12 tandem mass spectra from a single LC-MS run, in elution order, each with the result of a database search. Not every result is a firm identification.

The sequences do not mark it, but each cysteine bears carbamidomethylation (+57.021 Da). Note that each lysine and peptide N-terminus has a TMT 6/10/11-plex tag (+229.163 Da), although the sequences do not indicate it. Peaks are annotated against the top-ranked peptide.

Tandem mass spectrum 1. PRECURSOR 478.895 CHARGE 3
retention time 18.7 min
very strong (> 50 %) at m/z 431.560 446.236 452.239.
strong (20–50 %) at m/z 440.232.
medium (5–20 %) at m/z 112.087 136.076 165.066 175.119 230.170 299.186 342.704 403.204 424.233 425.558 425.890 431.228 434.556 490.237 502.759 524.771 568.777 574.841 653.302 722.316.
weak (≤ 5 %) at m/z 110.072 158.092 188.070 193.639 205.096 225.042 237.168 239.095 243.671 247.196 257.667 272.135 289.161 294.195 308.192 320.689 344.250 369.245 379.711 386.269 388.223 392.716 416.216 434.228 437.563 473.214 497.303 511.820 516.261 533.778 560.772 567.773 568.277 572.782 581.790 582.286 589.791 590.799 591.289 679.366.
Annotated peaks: 112.087 is R-NH3 immonium; 136.076 is Y immonium; 158.092 is y1-NH3; 175.119 is y1; 193.639 is b1++; 230.170 is cleaved tag; 257.667 is b2++; 272.135 is y2-NH3; 289.161 is y2; 299.186 is b3-H2O++; 308.192 is b3++; 342.704 is b4-H3PO4++; 386.269 is b1; 403.204 is y3; 424.233 is b5-H3PO4++; 446.236 is precursor-H3PO4+++; 473.214 is b5++; 490.237 is y4; 497.303 is b2-NH3; 524.771 is b7-H3PO4++; 581.790 is b8-H3PO4++; 582.286 is b8-H3PO4++ isotope; 653.302 is y5; 722.316 is y6-H3PO4
Leading candidate: RQTS[Phospho]YSNNR
Assignment confidence: fairly high
Alternative assignments: RQT[Phospho]SYSNNR, very low
The peaks do not settle the modification site.
Molecular formula: C52[13C]4H93N19[15N]O22P
Matched intensity: 40%
Organism: Mus musculus
Neutral mass: 1433.663 Da

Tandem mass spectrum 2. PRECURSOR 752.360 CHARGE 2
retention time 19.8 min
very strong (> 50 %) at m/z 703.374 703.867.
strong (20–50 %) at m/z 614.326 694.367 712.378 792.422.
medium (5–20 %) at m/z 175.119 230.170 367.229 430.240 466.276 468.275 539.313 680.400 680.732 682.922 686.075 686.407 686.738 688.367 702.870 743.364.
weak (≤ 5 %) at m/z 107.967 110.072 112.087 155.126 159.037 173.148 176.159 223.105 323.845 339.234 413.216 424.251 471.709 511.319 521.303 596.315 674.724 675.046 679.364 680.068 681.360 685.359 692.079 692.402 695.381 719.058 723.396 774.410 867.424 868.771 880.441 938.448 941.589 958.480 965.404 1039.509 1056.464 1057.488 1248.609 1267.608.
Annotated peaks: 110.072 is H immonium; 112.087 is R-NH3 immonium; 175.119 is y1; 230.170 is cleaved tag; 339.234 is a1; 367.229 is b1; 413.216 is y4-NH3; 430.240 is y4; 468.275 is b2; 511.319 is a3; 521.303 is b3-H2O; 539.313 is b3; 596.315 is y6-H2O; 614.326 is y6; 703.374 is precursor-H3PO4++; 723.396 is b5; 792.422 is b6-H3PO4; 867.424 is y9-H3PO4; 965.404 is y9; 1039.509 is y11-H3PO4; 1056.464 is b8-H2O
Leading candidate: HTAPSS[Phospho]PSPGTR
Assignment confidence: high
Alternative assignments: n/a
Molecular formula: C57[13C]4H100N18[15N]O23P
Matched intensity: 52%
Organism: Mus musculus
Neutral mass: 1502.705 Da

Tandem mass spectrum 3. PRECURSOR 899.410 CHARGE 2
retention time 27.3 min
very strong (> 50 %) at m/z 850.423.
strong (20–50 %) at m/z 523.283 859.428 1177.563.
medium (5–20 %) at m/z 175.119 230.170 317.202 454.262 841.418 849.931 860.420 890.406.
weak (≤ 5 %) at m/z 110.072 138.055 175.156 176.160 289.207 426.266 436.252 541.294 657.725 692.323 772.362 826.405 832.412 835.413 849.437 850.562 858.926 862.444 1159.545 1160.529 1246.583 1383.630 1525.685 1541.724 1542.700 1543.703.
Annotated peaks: 110.072 is H immonium; 175.119 is y1; 230.170 is cleaved tag; 289.207 is a1; 317.202 is b1; 426.266 is a2; 436.252 is b2-H2O; 454.262 is b2; 523.283 is b3-H3PO4; 692.323 is y13-H3PO4++; 850.423 is precursor-H3PO4++; 862.444 is y8; 890.406 is precursor-H2O++; 1159.545 is y11-H2O; 1160.529 is y11-NH3; 1177.563 is y11; 1246.583 is y12-H3PO4
Leading candidate: SHS[Phospho]PSMSQSGSQLR
Assignment confidence: fairly high
Alternative assignments: n/a
Molecular formula: C66[13C]4H118N22[15N]O28PS
Matched intensity: 69%
Organism: Mus musculus
Neutral mass: 1796.805 Da

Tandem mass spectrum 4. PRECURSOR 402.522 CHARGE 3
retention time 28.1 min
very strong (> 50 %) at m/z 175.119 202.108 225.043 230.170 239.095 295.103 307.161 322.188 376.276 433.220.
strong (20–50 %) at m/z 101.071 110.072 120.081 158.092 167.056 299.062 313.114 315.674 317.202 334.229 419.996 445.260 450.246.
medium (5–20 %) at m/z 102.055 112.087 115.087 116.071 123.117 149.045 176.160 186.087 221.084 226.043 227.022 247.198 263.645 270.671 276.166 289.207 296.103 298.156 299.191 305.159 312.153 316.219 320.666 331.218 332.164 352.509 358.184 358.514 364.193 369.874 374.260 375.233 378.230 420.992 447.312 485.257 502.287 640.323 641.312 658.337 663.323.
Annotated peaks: 101.071 is Q immonium; 112.087 is R-NH3 immonium; 120.081 is F immonium; 158.092 is y1-NH3; 175.119 is y1; 230.170 is cleaved tag; 289.207 is a1; 305.159 is y2-NH3; 317.202 is b1; 322.188 is y2; 332.164 is y6-H3PO4++; 433.220 is y3-NH3; 445.260 is b2; 450.246 is y3; 485.257 is b3-NH3; 502.287 is b3; 658.337 is b5-H3PO4; 663.323 is y6-H3PO4
Leading candidate: SQGSS[Phospho]QFR
Assignment confidence: low
Alternative assignments: SQGS[Phospho]SQFR, low
The peaks do not settle the modification site.
Organism: Mus musculus
Neutral mass: 1204.544 Da

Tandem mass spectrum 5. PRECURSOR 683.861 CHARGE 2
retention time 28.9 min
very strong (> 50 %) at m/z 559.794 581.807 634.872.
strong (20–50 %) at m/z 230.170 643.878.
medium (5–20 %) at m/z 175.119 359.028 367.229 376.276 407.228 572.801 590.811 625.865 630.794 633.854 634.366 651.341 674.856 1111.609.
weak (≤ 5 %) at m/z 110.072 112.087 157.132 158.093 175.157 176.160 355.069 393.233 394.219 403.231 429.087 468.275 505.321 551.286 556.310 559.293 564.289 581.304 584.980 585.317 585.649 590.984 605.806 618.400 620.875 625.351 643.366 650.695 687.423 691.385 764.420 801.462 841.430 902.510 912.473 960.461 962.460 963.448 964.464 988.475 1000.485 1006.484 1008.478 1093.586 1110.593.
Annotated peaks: 110.072 is H immonium; 230.170 is cleaved tag; 367.229 is b1; 376.276 is y1; 468.275 is b2; 505.321 is y2; 618.400 is y3; 634.872 is precursor-H3PO4++; 651.341 is b4-H3PO4; 674.856 is precursor-H2O++; 687.423 is y4-H3PO4; 764.420 is b5-H3PO4; 801.462 is y5-H3PO4; 902.510 is y6-H3PO4; 1000.485 is y6
Leading candidate: HTNS[Phospho]LEK
Assignment confidence: high
Alternative assignments: n/a
Molecular formula: C50[13C]8H98N13[15N]2O20P
Matched intensity: 33%
Organism: Mus musculus
Neutral mass: 1365.707 Da

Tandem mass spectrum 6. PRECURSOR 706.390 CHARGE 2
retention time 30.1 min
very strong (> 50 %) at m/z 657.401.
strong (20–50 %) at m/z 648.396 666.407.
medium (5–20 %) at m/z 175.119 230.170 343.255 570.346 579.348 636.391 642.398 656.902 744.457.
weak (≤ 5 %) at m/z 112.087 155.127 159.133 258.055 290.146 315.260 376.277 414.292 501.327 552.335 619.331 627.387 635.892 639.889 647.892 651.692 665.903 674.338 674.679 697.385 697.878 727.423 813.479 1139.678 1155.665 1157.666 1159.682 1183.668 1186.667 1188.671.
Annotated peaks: 112.087 is R-NH3 immonium; 175.119 is y1; 230.170 is cleaved tag; 290.146 is y2; 315.260 is a1; 343.255 is b1; 414.292 is b2; 501.327 is b3; 570.346 is b4-H3PO4; 619.331 is b7++; 657.401 is precursor-H3PO4++; 697.385 is precursor-H2O++; 697.878 is precursor-NH3++; 744.457 is y4; 813.479 is y5-H3PO4; 1139.678 is b7-H3PO4
Leading candidate: LASS[Phospho]PKDR
Assignment confidence: high
Alternative assignments: n/a
Molecular formula: C52[13C]8H105N14[15N]2O20P
Matched intensity: 60%
Organism: Mus musculus
Neutral mass: 1410.765 Da

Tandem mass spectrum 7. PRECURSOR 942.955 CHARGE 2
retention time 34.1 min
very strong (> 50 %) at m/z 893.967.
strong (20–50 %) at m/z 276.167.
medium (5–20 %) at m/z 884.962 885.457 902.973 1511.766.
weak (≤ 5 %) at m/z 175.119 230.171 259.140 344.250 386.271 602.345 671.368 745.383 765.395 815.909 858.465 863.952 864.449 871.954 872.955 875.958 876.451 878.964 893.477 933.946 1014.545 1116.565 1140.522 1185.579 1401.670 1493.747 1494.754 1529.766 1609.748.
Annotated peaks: 175.119 is y1; 230.171 is cleaved tag; 259.140 is y2-NH3; 276.167 is y2; 386.271 is b1; 602.345 is b3; 671.368 is b4-H3PO4; 745.383 is y7; 858.465 is y8; 893.967 is precursor-H3PO4++; 933.946 is precursor-H2O++; 1116.565 is y11; 1140.522 is b8; 1185.579 is y12-H3PO4; 1401.670 is y14-H3PO4; 1511.766 is b13-H3PO4; 1609.748 is b13
Leading candidate: RSES[Phospho]SGNLPSVADTR
Assignment confidence: fairly high
Alternative assignments: n/a
Molecular formula: C70[13C]4H127N23[15N]O31P
Matched intensity: 74%
Organism: Mus musculus
Neutral mass: 1883.895 Da

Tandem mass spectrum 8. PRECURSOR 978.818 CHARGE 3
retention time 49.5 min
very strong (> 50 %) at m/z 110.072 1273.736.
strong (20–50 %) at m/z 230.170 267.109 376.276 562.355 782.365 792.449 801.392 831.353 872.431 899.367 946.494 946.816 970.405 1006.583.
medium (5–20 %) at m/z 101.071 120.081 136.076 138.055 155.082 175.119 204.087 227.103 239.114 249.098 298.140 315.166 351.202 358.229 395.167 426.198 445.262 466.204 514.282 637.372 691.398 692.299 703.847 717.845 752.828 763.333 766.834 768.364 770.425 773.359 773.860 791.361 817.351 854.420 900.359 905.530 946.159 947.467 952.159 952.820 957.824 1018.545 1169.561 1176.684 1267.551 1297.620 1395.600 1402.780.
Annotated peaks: 101.071 is Q immonium; 110.072 is H immonium; 155.082 is internal-PG; 227.103 is internal-PE; 230.170 is cleaved tag; 239.114 is internal-HE-CO; 249.098 is internal-HE-H2O; 267.109 is internal-HE; 298.140 is internal-APE; 358.229 is b1; 376.276 is y1; 395.167 is internal-QHE; 426.198 is internal-PEAQ; 445.262 is b2; 466.204 is internal-EAQH; 514.282 is b3-H3PO4; 562.355 is y2; 637.372 is y9++; 691.398 is y3; 692.299 is internal-PEAQHE; 717.845 is b12-H3PO4++; 766.834 is b12++; 770.425 is y11++; 782.365 is b13-H3PO4++; 792.449 is y4; 801.392 is b6-H3PO4; 831.353 is b13++; 872.431 is b7-H3PO4; 899.367 is b6; 905.530 is y5; 946.159 is precursor-H3PO4+++; 946.494 is precursor-H3PO4+++ isotope; 970.405 is b7; 1006.583 is y6; 1018.545 is y16++; 1169.561 is b10-H3PO4; 1176.684 is y8; 1267.551 is b10; 1273.736 is y9; 1297.620 is b11-H3PO4; 1395.600 is b11; 1402.780 is y10
Leading candidate: QSS[Phospho]TADAPEAQHEPGITITEWK
Assignment confidence: fairly high
Alternative assignments: QSST[Phospho]ADAPEAQHEPGITITEWK, very low
The peaks do not settle the modification site.
Molecular formula: C119[13C]8H199N30[15N]2O45P
Matched intensity: 82%
Organism: Mus musculus
Neutral mass: 2933.432 Da

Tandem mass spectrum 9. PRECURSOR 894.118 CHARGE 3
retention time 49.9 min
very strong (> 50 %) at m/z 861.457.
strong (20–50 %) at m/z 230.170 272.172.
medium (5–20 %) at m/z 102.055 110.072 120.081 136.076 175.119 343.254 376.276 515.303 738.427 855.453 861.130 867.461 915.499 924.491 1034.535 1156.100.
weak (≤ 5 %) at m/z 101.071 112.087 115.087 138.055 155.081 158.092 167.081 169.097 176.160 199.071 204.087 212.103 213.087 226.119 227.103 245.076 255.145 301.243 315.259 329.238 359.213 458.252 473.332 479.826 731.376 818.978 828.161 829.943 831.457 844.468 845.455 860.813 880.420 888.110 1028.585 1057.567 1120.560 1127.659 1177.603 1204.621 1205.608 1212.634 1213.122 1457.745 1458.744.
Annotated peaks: 101.071 is Q immonium; 102.055 is E immonium; 112.087 is R-NH3 immonium; 158.092 is y1-NH3; 169.097 is internal-PA; 175.119 is y1; 230.170 is cleaved tag; 255.145 is y2-NH3; 272.172 is y2; 315.259 is a1; 343.254 is b1; 515.303 is b3; 731.376 is b5; 829.943 is b13++; 844.468 is b6; 861.457 is precursor-H3PO4+++; 888.110 is precursor-H2O+++; 915.499 is b7; 924.491 is y9-H3PO4; 1028.585 is b8; 1034.535 is y19-H3PO4++; 1057.567 is b18++; 1120.560 is y21-H3PO4++; 1127.659 is b9; 1156.100 is b20-H3PO4++; 1204.621 is b21-H3PO4++
Leading candidate: LGDSELALVCSQRPASLSQS[Phospho]PR
Assignment confidence: fairly high
Alternative assignments: n/a
Molecular formula: C106[13C]4H188N32[15N]O40PS
Matched intensity: 67%
Organism: Mus musculus
Neutral mass: 2679.332 Da

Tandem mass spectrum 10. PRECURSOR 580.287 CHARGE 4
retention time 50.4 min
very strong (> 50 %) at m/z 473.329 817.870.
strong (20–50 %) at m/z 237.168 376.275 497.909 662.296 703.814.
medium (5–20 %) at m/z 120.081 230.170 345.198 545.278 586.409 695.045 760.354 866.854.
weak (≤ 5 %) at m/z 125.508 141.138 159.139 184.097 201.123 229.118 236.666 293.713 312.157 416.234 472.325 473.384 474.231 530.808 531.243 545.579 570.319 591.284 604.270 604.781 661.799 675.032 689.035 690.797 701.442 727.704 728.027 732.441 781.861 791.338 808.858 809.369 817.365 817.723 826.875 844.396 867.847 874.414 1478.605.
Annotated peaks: 120.081 is F immonium; 201.123 is internal-LD-CO; 229.118 is internal-LD; 230.170 is cleaved tag; 237.168 is y2++; 293.713 is y3++; 345.198 is b1; 376.275 is y1; 416.234 is b2; 473.329 is y2; 474.231 is b6++; 531.243 is b7++; 545.278 is b3; 586.409 is y3; 604.781 is b8++; 662.296 is b9++; 701.442 is y4; 703.814 is b10-H3PO4++; 760.354 is b11-H3PO4++; 791.338 is b5; 817.870 is b12-H3PO4++; 866.854 is b12++; 874.414 is b13-H3PO4++
Leading candidate: DAEMDRNFDT[Phospho]LDLPK
Assignment confidence: high
Alternative assignments: n/a
Molecular formula: C91[13C]8H159N22[15N]2O35PS
Matched intensity: 81%
Organism: Mus musculus
Neutral mass: 2317.119 Da

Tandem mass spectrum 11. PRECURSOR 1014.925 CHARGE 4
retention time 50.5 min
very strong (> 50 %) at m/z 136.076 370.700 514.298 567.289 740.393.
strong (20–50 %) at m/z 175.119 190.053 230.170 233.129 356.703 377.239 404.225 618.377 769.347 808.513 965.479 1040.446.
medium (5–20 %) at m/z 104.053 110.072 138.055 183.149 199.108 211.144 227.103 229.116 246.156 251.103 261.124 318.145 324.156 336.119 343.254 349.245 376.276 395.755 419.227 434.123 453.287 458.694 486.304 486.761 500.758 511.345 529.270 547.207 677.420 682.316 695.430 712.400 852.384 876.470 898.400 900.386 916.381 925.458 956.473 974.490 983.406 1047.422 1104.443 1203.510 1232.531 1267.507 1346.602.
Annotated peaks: 104.053 is M immonium; 110.072 is H immonium; 136.076 is Y immonium; 175.119 is y1; 199.108 is internal-PE-CO; 227.103 is internal-PE; 229.116 is internal-DL; 230.170 is cleaved tag; 233.129 is internal-PY-CO; 246.156 is y2; 261.124 is internal-PY; 318.145 is internal-PYG; 324.156 is internal-PEP; 336.119 is internal-GYD; 349.245 is a1; 370.700 is b4++; 377.239 is b1; 404.225 is y4; 419.227 is b5++; 458.694 is y8++; 486.304 is a2; 500.758 is b6++; 514.298 is b2; 529.270 is b7++; 567.289 is y5; 682.316 is y6; 712.400 is a4; 740.393 is b4; 769.347 is y7; 852.384 is y8-CH4SO; 916.381 is y8; 1040.446 is y10-CH4SO; 1047.422 is y9; 1104.443 is y10; 1203.510 is y11-CH4SO; 1232.531 is b19-H3PO4++; 1267.507 is y11; 1346.602 is b21-H3PO4++
Leading candidate: FHPEPYGLEDDQRS[Phospho]MGYDDLDYGMM[Oxidation]SDYGTAR
Assignment confidence: low
Alternative assignments: FHPEPYGLEDDQRS[Phospho]MGYDDLDYGM[Oxidation]MSDYGTAR, low
The peaks do not settle the modification site.
Neutral mass: 4055.671 Da

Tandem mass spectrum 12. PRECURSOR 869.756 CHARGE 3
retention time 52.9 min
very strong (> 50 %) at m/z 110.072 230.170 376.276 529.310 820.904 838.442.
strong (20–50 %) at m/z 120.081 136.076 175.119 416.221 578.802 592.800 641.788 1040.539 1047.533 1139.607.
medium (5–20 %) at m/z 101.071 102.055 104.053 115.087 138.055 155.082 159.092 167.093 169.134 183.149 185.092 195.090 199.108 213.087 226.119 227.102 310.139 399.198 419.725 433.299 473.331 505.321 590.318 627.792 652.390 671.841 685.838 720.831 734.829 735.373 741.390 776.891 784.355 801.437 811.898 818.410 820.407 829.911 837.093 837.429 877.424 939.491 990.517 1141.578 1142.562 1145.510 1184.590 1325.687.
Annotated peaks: 102.055 is E immonium; 110.072 is H immonium; 120.081 is F immonium; 155.082 is internal-PG; 159.092 is W immonium; 167.093 is internal-GH-CO; 175.119 is y1; 185.092 is internal-PD-CO; 195.090 is internal-GH; 199.108 is internal-TP; 213.087 is internal-PD; 230.170 is cleaved tag; 310.139 is internal-PPD; 399.198 is y4-NH3; 416.221 is y4; 419.725 is y8++; 529.310 is y5; 590.318 is b4-H3PO4; 592.800 is b10-H3PO4++; 641.788 is b10++; 685.838 is b11-H3PO4++; 734.829 is b11++; 735.373 is b12-H3PO4++; 741.390 is y7; 784.355 is b12++; 837.093 is precursor-H3PO4+++; 837.429 is precursor-H3PO4+++ isotope; 838.442 is y8; 877.424 is b7-H3PO4; 939.491 is y9; 990.517 is b8-H3PO4; 1040.539 is y10; 1047.533 is b9-H3PO4; 1139.607 is y11; 1145.510 is b9; 1184.590 is b10-H3PO4; 1325.687 is y12
Leading candidate: S[Phospho]FGSGTELGHWVTTPPDIPGSR
Assignment confidence: medium
Alternative assignments: SFGS[Phospho]GTELGHWVTTPPDIPGSR, very low; SFGSGT[Phospho]ELGHWVTTPPDIPGSR, very low
The peaks do not settle the modification site.
Organism: Mus musculus
Neutral mass: 2606.246 Da

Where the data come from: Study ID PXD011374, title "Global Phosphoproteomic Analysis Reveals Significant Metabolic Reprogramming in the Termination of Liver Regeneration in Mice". Taxon: Mus musculus. The study maps protein phosphorylation in mouse liver at day 5 after partial hepatectomy, the termination phase of liver regeneration. It compares this with control liver. Samples were TMT-labelled and pooled, fractionated by high-pH reverse-phase chromatography, and phosphopeptides were enriched before LC-MS/MS. Sample details: material: liver; extract: phosphopeptides (IMAC enrichment). Enzymatic digestion was performed using trypsin. Setup: Q Exactive Plus, HCD.